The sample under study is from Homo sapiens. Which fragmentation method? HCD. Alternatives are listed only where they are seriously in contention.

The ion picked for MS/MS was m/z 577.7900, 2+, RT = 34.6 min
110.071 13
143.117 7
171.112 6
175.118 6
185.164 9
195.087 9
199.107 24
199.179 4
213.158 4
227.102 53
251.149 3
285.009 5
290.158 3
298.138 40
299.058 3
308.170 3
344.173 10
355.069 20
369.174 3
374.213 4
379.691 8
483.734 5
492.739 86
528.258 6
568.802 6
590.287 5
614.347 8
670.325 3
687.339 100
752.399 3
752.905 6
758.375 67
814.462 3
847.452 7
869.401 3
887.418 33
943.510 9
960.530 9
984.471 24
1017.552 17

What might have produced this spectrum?
VAPEAPSEQAR [very high]

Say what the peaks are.
175.12 y1, 374.21 y3, 590.29 y5, 687.34 y6, 344.17 y6++, 758.38 y7, 379.69 y7++, 887.42 y8, 984.47 y9, 492.74 y9++, 528.26 y10++, 171.11 b2, 869.40 y8-H2O, 483.73 y9-H2O++, 143.12 a2, 199.11 internal PE-CO, 227.10 internal PE, 298.14 internal APE, 369.17 internal APEA

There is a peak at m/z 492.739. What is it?
m/z 492.739 represents y9++, namely the last 9 residues (PEAPSEQAR), charge 2+.